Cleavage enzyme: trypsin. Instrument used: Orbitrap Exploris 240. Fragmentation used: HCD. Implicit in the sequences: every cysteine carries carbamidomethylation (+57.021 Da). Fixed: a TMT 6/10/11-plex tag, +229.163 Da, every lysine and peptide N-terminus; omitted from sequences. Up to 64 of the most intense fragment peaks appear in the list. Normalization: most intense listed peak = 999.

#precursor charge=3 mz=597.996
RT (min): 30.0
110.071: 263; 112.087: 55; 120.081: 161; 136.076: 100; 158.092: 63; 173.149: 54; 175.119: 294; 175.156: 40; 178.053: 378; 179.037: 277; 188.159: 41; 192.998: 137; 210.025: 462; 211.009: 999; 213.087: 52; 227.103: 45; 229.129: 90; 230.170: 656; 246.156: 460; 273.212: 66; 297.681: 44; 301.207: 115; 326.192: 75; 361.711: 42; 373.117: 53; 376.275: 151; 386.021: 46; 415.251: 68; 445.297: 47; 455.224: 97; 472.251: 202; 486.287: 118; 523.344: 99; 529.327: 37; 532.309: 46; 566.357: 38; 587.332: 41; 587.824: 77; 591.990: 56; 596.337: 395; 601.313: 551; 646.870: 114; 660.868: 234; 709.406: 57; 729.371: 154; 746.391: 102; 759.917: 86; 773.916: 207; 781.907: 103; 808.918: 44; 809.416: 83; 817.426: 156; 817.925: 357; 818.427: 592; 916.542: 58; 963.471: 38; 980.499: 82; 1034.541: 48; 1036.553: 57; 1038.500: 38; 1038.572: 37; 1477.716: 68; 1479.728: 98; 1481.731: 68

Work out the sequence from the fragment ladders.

Charge 3+ and m/z 597.996 put the neutral mass of the precursor at 1790.966 Da.

Start at 19.018 (water plus a proton) and follow the y series from the C-terminus:
y1 175.119: +156.101 = R
y2 246.156: +71.037 = A
y4 472.251: +226.095 = a gap, perhaps E + P
y6 916.542: +444.291 = a gap, perhaps K(+229.16) + S
From the last y ion to the intact peptide (MH+): 875.43 = a gap, not read here

b series read N-terminus first; origin at a proton (1.007):
b1 301.207: +300.200 = A with the terminal +229.16
b 415.251: +114.044 = possibly N, or G + G
b 486.287: +71.036 = A
b 601.313: +115.026 = D
b 729.371: +128.058 = Q
b 963.471: +234.100 = a gap, perhaps A + Y, or F + S, or H + P

From b 729.371, y 916.542 and the neutral mass: 147.07 = F
From b 963.471, y 916.542 and the neutral mass: 87.03 = S
From b 963.471, y 472.251 and the neutral mass: 357.26 = K(+229.16)

From these steps alone: A{114.044}ADQFSK{226.095}AR.

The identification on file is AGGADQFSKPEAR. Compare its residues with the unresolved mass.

GG accounts for the 114.044 gap (calc. 114.043).
PE accounts for the 226.095 gap (calc. 226.095).
Peptide mass: 1790.968 Da (calculated).

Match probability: 99%
What each peak is: 112.087 imm(R-NH3), 120.081 imm(F), 158.092 y1-NH3, 175.119 y1, 229.129 y2-NH3, 230.170 intact tag, 246.156 y2, 273.212 a1, 301.207 b1, 415.251 b3, 455.224 y4-NH3, 472.251 y4, 486.287 b4, 532.309 y7(2+), 587.332 y8-H2O(2+), 587.824 y8-NH3(2+), 591.990 parent-H2O(3+), 596.337 y8(2+), 601.313 b5, 660.868 b9(2+), 729.371 b6, 746.391 y12(2+), 773.916 b11(2+), 916.542 y6, 963.471 b8